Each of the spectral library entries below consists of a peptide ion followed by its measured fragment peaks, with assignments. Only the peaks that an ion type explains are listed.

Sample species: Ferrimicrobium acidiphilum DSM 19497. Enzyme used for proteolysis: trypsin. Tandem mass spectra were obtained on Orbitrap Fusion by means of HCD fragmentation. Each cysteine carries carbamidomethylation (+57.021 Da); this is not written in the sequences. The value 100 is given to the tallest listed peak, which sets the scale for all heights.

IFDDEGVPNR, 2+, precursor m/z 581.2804
120.081 17 immonium F
175.119 3 y1+
217.082 3 DE-CO internal
231.061 2 DD internal
233.165 35 a2+
235.108 2 FD-CO internal
245.077 1 DE internal
261.160 11 b2+
263.104 3 FD internal
286.142 1 EGV internal
289.163 1 y2+
302.099 1 DEG internal
360.106 3 DDE internal
368.203 1 y3-H2O+
369.188 7 y3-NH3+
376.187 4 b3+
378.130 5 FDD internal
386.215 43 y3+
401.167 1 DEGV internal
417.126 2 DDEG internal
485.283 5 y4+
491.213 2 b4+
507.174 3 FDDE internal
542.306 30 y5+
653.339 3 y6-H2O+
671.349 23 y6+
786.375 30 y7+
883.393 4 y8-H2O+
901.402 100 y8+
1030.462 2 y9-H2O+
1031.449 1 y9-NH3+
1048.471 39 y9+
P(correct): 0.99

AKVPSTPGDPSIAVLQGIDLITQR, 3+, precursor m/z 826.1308
175.119 4 y1+
200.139 6 b2+
242.149 5 b5++
286.143 5 PST internal
299.208 5 b3+
303.176 4 y2+
404.225 20 y3+
513.298 8 y9-H2O++
517.310 14 y4+
555.242 6 PSTPGD internal
567.291 4 b12-NH3++
578.837 4 y10++
584.340 9 b6+
602.326 8 b13-H2O++
611.330 26 b13++
630.395 14 y5+
651.859 5 b14-H2O++
652.358 6 b14-H2O++ iso1
660.864 26 b14++
708.893 3 b15-NH3++
717.405 10 b15++
745.422 37 y6+
772.418 4 b16-H2O++
781.433 9 b16++
809.949 10 b17++
853.444 11 b9+
858.503 19 y7+
866.492 4 b18++
915.528 100 y8+
923.999 6 b19++
947.025 3 y18++
1019.518 4 b11-H2O+
1025.573 6 y9-H2O+
1026.564 18 y9-NH3+
1043.586 59 y9+
1080.591 4 y21-H2O++
1089.586 5 y21++
1150.609 7 b12+
1156.671 39 y10+
1221.651 22 b13+
1255.740 11 y11+
1320.712 28 b14+
1326.779 6 y12+
1433.796 12 b15+
P(correct): 0.99